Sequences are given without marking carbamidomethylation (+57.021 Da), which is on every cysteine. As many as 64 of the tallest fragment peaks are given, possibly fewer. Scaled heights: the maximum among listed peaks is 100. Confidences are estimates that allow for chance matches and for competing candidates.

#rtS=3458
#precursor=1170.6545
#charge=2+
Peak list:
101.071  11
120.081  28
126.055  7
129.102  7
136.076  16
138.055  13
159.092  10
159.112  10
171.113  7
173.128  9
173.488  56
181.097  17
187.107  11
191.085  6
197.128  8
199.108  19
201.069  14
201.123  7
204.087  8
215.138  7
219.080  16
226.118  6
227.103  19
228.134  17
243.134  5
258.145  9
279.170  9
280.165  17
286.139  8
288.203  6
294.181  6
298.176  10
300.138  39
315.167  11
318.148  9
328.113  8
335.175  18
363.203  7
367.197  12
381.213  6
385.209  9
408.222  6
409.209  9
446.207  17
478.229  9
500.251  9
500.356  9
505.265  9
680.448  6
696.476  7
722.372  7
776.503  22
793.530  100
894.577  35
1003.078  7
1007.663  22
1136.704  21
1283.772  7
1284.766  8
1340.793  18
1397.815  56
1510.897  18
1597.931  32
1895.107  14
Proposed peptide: MSVQPTVSLGGFEITPPVVLRL (0.99)
Mods: none; Formula: C107H178N26O30S; Calculated monoisotopic mass: 2339.2923 Da; Mass error: +0.9 ppm; Matched intensity: 73%; Backbone bonds with an ion: 15 of 21; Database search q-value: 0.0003; From protein: Nucleophosmin (NPM1, P06748); Protein's organism: Homo sapiens; Observed mass: 2339.294 Da; Specificity: one end was not made by the enzyme
Explained peaks: {"Imm-Q": 101.071, "Imm-F": 120.081, "internal SV-CO": 159.112, "internal LG": 171.113, "internal TV-CO": 173.128, "internal PT-H2O": 181.097, "internal SV": 187.107, "a2": 191.085, "internal PV": 197.128, "internal PT": 199.108, "b2-H2O": 201.069, "internal TV": 201.123, "internal IT": 215.138, "b2": 219.080, "internal QP": 226.118, "internal VQ": 228.134, "internal EI": 243.134, "internal SLG": 258.145, "internal PTV-H2O": 280.165, "y2": 288.203, "internal PPV": 294.181, "internal PTV": 298.176, "b3-H2O": 300.138, "internal SVQ": 315.167, "b3": 318.148, "internal PTVS": 385.209, "b4": 446.207, "y4": 500.356, "y6": 696.476, "y7-NH3": 776.503, "y7": 793.530, "y8": 894.577, "y19-H2O^2+": 1003.078, "y9": 1007.663, "y10": 1136.704, "y11": 1283.772, "y11 13C": 1284.766, "y12": 1340.793, "y13": 1397.815, "y14": 1510.897, "y15": 1597.931, "y18": 1895.107}

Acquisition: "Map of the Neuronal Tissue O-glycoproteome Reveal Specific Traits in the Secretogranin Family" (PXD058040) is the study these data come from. The sample was obtained from Homo sapiens. Sample details: strain: SH-SY5Y; material: conditioned culture medium (secretome); genotype: wild type; medium: serum-free RPMI. Proteins were digested with trypsin. Mass spectrometer: Orbitrap Fusion. Fragmentation method: HCD.